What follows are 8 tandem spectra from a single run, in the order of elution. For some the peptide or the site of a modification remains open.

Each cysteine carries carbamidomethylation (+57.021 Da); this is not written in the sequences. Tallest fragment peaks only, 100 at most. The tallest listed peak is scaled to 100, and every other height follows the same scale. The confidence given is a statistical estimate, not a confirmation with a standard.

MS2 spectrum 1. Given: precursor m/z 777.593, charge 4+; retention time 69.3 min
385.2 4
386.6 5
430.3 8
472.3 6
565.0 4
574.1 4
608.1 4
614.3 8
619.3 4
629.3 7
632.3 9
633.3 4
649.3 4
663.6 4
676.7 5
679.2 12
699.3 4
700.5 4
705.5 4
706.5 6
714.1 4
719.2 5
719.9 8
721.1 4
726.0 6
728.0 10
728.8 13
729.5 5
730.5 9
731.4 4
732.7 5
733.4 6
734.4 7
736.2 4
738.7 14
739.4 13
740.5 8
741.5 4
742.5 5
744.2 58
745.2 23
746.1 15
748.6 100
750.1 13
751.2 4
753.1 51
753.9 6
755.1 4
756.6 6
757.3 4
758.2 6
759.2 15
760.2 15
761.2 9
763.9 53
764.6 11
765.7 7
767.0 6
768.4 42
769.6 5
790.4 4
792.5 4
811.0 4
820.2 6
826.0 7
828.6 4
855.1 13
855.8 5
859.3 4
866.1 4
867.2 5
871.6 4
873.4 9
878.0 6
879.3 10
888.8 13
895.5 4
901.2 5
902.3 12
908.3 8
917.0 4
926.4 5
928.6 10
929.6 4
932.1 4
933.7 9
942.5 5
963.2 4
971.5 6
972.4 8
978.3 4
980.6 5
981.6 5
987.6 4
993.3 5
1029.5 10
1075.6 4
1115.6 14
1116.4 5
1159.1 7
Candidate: KYS(ph)DVEVPASVTGHSFASDGDSGTCSPLR via the M+1 peak (confidence 35%) or KY(ph)SDVEVPASVTGHSFASDGDSGTCSPLR via the M+1 peak (confidence 25%) or KYSDVEVPAS(ph)VTGHSFASDGDSGTCSPLR via the M+1 peak (confidence 15%)
Measured neutral mass: 3106.343 Da (M+1 peak)
Ion assignments for the leading candidate: 385.2 = y3; 472.3 = y4; 632.3 = y5; 733.4 = y6; 790.4 = y7; 928.6 = b17(2+); 1029.5 = b19(2+); 1115.6 = b21(2+); 744.2 = b21(3+); 971.5 = b9-98; 879.3 = b25(3+) or b17-98(2+); 753.1 = p-98(4+); 633.3 = y5 13C

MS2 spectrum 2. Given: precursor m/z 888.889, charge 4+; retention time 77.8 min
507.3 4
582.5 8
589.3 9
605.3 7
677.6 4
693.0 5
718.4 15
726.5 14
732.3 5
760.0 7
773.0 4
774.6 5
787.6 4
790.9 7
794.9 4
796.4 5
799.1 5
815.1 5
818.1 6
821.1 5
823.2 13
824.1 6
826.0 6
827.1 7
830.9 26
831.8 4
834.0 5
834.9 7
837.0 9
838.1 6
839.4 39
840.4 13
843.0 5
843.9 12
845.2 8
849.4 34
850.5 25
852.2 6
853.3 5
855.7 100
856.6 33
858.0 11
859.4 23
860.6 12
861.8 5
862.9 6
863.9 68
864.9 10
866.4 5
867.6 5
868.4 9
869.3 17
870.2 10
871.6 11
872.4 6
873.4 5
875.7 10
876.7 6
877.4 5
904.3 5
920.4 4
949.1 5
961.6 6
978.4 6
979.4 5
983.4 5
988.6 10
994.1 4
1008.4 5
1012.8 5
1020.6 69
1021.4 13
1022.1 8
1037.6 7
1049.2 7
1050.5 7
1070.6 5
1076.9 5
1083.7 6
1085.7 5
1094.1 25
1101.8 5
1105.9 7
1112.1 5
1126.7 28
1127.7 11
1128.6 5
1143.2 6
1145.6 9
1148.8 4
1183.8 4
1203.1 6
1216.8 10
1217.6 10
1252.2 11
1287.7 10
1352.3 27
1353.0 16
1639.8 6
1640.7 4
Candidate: KLGGLLPAGGENGPEATDVS(ph)DEDEAAEMEDEAVR via the M+1 peak (confidence 50%) or KLGGLLPAGGEN(deam)GPEATDVS(ph)DEDEAAEMEDEAVR (confidence 20%) or KLGGLLPAGGENGPEAT(ph)DVSDEDEAAEMEDEAVR via the M+1 peak (confidence 15%)
Source protein: 1-phosphatidylinositol 4,5-bisphosphate phosphodiesterase delta-1 (Plcd1, Q8R3B1) | Residues: 441-474 | Measured neutral mass: 3551.527 Da (M+1 peak)
Ion assignments for the leading candidate: 589.3 = y5; 718.4 = y6; 849.4 = y7; 978.4 = y8; 582.5 = b6; 839.4 = b18(2+); 1216.8 = b24(2+); 1252.2 = b25(2+); 1287.7 = b26(2+); 1352.3 = b27(2+); 1203.1 = b25-98(2+); 863.9 = p-98(4+)

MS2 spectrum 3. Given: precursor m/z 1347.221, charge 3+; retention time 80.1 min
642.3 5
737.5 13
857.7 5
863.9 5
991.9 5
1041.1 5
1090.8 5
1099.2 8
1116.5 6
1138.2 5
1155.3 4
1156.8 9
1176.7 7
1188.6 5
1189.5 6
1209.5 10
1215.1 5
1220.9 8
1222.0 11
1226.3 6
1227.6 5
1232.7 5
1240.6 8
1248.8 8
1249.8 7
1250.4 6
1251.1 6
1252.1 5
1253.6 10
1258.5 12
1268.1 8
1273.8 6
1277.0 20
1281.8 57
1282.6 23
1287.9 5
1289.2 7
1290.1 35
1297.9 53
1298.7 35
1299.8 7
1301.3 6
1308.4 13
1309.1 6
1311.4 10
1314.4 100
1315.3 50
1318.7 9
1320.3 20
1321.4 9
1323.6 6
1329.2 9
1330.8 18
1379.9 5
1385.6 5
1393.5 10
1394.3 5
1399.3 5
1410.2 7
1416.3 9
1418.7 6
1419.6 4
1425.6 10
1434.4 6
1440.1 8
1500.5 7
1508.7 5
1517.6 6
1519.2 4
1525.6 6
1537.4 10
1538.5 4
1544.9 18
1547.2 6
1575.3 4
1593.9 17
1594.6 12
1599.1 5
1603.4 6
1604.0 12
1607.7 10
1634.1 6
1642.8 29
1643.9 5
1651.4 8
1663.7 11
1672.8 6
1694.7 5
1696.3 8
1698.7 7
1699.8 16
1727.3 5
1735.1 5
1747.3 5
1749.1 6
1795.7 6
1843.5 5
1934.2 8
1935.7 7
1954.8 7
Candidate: SPLCLALPGHPGALEGRPEEDEDTEDS(ph)EES(ph)DEELR via the M+1 peak (confidence 60%) or SPLCLALPGHPGALEGRPEEDEDT(ph)EDSEES(ph)DEELR via the M+1 peak (confidence 5%) or SPLCLALPGHPGALEGRPEEDEDT(ph)EDS(ph)EESDEELR via the M+1 peak (confidence 5%)
Measured neutral mass: 4038.641 Da (M+1 peak)
Ion assignments for the leading candidate: 1642.8 = y28(2+); 642.3 = b6; 1099.2 = b21(2+); 1393.5 = b26(2+); 1747.3 = b31(2+); 1500.5 = y12-98; 737.5 = b7-18; 1156.8 = y18(2+) or y30(3+); 1253.6 = b13-18 or y9; 1593.9 = y28-98(2+) or y27(2+); 1314.4 = p-98(3+)

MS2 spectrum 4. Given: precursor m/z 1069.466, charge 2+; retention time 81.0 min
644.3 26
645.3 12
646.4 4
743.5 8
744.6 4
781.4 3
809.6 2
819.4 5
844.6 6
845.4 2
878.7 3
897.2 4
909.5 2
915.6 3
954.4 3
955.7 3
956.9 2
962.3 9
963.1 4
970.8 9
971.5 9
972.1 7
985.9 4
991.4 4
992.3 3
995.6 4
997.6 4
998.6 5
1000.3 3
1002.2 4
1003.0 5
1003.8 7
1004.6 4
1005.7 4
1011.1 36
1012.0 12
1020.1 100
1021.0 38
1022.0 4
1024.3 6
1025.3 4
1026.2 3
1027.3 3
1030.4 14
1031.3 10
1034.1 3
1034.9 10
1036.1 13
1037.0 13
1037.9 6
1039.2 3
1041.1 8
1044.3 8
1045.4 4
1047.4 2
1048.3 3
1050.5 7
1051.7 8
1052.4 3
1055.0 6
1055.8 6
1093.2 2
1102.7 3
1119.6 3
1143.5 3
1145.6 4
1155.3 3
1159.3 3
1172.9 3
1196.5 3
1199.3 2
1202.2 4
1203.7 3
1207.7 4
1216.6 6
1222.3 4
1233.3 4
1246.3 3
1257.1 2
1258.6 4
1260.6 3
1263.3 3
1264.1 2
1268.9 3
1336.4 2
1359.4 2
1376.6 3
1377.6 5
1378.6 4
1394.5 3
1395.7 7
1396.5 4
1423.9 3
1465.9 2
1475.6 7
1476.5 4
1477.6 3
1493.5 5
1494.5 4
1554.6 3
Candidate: KSS(ph)TVS(ph)EDVEATVPMLQR via the M+1 peak (confidence 25%) or KS(ph)STVS(ph)EDVEATVPMLQR via the M+1 peak (confidence 25%) or KS(ph)S(ph)TVSEDVEATVPMLQR via the M+1 peak (confidence 15%) or KSST(ph)VS(ph)EDVEATVPMLQR via the M+1 peak (confidence 10%)
Measured neutral mass: 2136.917 Da (M+1 peak)
Ion assignments for the leading candidate: 644.3 = y5; 743.5 = y6; 844.6 = y7; 915.6 = y8; 1044.3 = y9; 1143.5 = y10; 1258.6 = y11; 1554.6 = y13; 1093.2 = b9; 1222.3 = b10; 1394.5 = b12; 1493.5 = b13; 781.4 = b7-98; 1376.6 = b12-18; 1395.7 = b13-98; 1475.6 = b13-18; 1020.1 = p-98(2+); 645.3 = y5 13C; 744.6 = y6 13C; 845.4 = y7 13C; 1045.4 = y9 13C; 1396.5 = b13-98 13C; 1494.5 = b13 13C

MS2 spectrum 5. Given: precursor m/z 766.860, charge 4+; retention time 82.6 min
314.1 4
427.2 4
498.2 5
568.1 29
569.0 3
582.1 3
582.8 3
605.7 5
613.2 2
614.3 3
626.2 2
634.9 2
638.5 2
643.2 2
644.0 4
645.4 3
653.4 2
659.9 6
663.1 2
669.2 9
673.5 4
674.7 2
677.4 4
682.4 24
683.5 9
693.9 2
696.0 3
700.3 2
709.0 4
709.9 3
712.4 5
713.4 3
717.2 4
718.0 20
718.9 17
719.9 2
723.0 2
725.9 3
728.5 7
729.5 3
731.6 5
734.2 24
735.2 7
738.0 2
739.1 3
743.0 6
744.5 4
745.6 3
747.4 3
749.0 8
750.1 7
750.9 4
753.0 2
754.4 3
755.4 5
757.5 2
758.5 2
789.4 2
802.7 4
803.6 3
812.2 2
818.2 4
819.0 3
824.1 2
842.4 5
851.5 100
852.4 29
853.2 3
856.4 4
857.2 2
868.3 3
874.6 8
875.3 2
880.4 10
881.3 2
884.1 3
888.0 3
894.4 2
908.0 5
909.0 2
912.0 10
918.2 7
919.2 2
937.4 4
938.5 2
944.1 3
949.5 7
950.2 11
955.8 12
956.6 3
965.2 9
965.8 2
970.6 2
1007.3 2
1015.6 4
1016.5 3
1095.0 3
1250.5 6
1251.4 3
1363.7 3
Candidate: SLLLADSN(deam)GYTNLPDVVQPSHSPTENS(ph)K (confidence 55%) or SLLLADSNGYTN(deam)LPDVVQPSHSPTENS(ph)K (confidence 30%)
Source protein: Misshapen-like kinase 1 (Mink1, Q9JM52) | Residues: 873-900 | Measured neutral mass: 3063.411 Da
Ion assignments for the leading candidate: 755.4 = y6; 851.5 = y15(2+); 568.1 = y15(3+); 908.0 = y16(2+); 965.2 = y17(2+); 1015.6 = y18(2+); 880.4 = y24(3+); 955.8 = y26(3+); 427.2 = b4; 498.2 = b5; 613.2 = b6; 700.3 = b7; 1250.5 = b12; 1363.7 = b13; 912.0 = y25-18(3+); 682.4 = b7-18 or b13(2+); 1251.4 = b12 13C

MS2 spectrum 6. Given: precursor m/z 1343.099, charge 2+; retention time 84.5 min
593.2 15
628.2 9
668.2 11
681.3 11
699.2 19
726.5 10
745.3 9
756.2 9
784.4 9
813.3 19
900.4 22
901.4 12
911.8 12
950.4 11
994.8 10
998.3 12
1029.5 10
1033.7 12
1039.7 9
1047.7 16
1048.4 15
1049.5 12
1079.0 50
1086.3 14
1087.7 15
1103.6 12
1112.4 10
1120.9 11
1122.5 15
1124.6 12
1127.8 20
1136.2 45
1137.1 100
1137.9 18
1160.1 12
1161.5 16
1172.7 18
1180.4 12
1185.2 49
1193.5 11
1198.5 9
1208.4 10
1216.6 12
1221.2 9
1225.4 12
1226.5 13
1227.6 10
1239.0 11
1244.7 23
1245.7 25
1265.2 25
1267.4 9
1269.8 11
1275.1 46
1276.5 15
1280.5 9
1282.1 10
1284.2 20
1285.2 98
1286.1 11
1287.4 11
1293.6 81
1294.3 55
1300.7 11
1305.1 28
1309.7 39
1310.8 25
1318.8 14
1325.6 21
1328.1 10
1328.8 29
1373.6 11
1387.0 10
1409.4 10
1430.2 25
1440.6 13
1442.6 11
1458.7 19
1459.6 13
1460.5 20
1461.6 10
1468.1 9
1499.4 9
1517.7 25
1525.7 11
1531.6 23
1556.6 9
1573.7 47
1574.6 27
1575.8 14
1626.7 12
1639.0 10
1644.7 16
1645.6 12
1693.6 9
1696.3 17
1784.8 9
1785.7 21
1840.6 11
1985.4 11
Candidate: EGLLPASDQ(deam)EAGGPSDIFSSS(ph)SPLDK (confidence 80%) or EGLLPASDQEAGGPSDIFSSSS(ph)PLDK via the M+1 peak (confidence 5%)
Source protein: WASH complex subunit 2 (Washc2, Q6PGL7) | Residues: 762-787 | Measured neutral mass: 2684.183 Da
Ion assignments for the leading candidate: 813.3 = y7; 900.4 = y8; 1573.7 = y15; 1644.7 = y16; 1137.1 = y22(2+); 1193.5 = y23(2+); 668.2 = b7; 1112.4 = b11; 1226.5 = b13; 1525.7 = b16; 1785.7 = b18; 628.2 = y6-98; 1442.6 = y13-17; 1556.6 = y15-17; 1208.4 = b13-18; 901.4 = y8 13C; 1227.6 = b13 13C; 1574.6 = y15 13C; 1645.6 = y16 13C

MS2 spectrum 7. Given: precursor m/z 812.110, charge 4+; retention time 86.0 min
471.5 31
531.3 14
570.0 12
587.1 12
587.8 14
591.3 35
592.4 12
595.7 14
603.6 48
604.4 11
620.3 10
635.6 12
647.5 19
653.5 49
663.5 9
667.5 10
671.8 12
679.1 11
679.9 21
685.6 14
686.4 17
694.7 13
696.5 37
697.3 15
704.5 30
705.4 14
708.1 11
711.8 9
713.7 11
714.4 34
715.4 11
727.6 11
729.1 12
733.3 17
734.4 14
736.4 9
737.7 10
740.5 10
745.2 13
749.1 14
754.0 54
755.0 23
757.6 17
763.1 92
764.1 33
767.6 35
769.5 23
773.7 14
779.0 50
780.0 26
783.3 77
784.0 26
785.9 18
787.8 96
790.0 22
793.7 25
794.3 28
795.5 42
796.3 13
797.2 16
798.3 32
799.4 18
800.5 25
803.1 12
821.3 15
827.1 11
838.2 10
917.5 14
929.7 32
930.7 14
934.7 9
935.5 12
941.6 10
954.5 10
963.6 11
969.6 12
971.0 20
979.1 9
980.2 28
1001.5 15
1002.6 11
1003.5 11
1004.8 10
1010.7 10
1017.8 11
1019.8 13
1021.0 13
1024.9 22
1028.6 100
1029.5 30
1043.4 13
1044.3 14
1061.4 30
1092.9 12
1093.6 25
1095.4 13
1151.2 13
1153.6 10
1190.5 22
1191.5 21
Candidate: DTSSNDIN(deam)GGVEPTPS(ph)TVSTPS(ph)PSADLLGLR (confidence 85%)
Chemical formula: C128H211N35O59P2 | Matched intensity: 23% | Source protein: AP-2 complex subunit alpha-1 (Ap2a1, P17426) | Residues: 634-664 | Measured neutral mass: 3244.411 Da | Residues the ladder does not order: D1-D6, N8-V11, P15-S16, T17-T20, P21-S22, P23-S24, D26-R31
Ion assignments: 686.4 = y6; 757.6 = y7; 941.6 = y9; 471.5 = y9(2+); 603.6 = y11(2+); 929.7 = y17(2+); 980.2 = y18(2+); 1028.6 = y19(2+); 620.3 = b6; 733.3 = b7; 1061.4 = b11; 1190.5 = b12; 827.1 = b16(2+); 787.8 = p-98(4+); 1191.5 = b12 13C

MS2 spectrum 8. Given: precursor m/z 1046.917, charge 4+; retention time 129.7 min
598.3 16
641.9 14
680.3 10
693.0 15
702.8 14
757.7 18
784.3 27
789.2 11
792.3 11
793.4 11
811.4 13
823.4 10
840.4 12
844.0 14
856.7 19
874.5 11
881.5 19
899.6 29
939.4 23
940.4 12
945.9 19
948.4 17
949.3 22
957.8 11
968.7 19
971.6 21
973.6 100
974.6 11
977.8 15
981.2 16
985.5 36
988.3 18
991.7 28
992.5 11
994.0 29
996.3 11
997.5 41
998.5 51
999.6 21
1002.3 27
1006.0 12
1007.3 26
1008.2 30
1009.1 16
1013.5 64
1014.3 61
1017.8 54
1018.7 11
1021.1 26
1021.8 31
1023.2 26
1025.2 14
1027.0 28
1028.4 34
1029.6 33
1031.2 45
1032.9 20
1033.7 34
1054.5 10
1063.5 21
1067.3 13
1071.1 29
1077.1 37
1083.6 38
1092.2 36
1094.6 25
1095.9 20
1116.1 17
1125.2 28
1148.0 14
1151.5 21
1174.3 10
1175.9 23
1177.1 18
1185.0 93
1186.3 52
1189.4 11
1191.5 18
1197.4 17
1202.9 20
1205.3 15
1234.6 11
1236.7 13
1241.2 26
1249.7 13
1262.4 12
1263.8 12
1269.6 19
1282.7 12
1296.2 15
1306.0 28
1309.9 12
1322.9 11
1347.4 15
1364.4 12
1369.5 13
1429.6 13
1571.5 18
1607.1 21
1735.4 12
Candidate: FTGYQTIQQQSSSETEGEGGNT(ph)ADASS(ph)EEEGDRVEDGK via the M+1 peak (confidence 20%) or FTGYQTIQQQSSSETEGEGGNT(ph)ADAS(ph)SEEEGDRVEDGK via the M+1 peak (confidence 15%) or FTGYQTIQQQSSS(ph)ETEGEGGNTADASS(ph)EEEGDRVEDGK via the M+1 peak (confidence 10%) or FTGYQTIQQQSSS(ph)ETEGEGGNTADAS(ph)SEEEGDRVEDGK via the M+1 peak (confidence 10%)
Measured neutral mass: 4183.639 Da (M+1 peak)
Ion assignments for the leading candidate: 1262.4 = y11; 1429.6 = y12; 1063.5 = y19(2+); 1092.2 = y20(2+); 1185.0 = y22(2+); 1249.7 = y23(2+); 997.5 = y28(3+); 811.4 = b7; 939.4 = b8; 1282.7 = b11; 1369.5 = b12; 680.3 = b6-18; 1021.8 = p-98(4+); 940.4 = b8 13C

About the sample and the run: The sample analysed here came from Mus musculus. Global hippocampal phosphoproteome profiling of the 5XFAD familial Alzheimer's disease mouse model versus wild-type mice across three ages (three, six and nine months) with equal numbers of males and females. These runs belong to the nine-month time point. Sample conditions: material: hippocampus; time: 9 months of age; extract: TiO2-enriched phosphopeptides. Digested with trypsin. Fragment spectra were generated by CID and measured on LTQ Orbitrap Elite. Fragments were measured at unit resolution, so match them within 0.5 m/z.